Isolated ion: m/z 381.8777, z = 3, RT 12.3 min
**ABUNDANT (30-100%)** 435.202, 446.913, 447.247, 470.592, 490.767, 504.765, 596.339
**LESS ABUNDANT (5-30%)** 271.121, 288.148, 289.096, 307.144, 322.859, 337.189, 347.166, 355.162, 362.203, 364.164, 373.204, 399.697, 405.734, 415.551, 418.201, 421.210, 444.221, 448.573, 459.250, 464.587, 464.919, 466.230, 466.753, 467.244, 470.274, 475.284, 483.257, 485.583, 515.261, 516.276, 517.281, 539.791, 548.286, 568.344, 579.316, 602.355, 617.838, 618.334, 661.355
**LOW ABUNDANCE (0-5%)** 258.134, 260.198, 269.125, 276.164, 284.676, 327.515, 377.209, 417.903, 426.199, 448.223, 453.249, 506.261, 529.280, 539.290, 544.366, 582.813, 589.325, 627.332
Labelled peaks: 307.144 (y2+) | 364.164 (y3+) | 435.202 (y4+) | 548.286 (y5+) | 483.257 (b4+) | 596.339 (b5+) | 337.189 (b3-H2O+) | 466.230 (b4-NH3+) | 579.316 (b5-NH3+) | 568.344 (a5+) | 289.096 (int AGC(+57.02)) | 355.162 (int PEQ)
Best candidate: KPEQILAGC(+57.02)K
Probability correct: 0.99
Cleavages seen: 5 of 9 | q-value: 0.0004 | Species: Myxococcus xanthus | Neutral mass: 1142.611 Da

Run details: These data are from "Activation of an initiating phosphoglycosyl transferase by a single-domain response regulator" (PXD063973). The sample was prepared from Myxococcus xanthus DK 1622. Enzyme: trypsin. How were the spectra acquired? On Orbitrap Exploris 480, using HCD.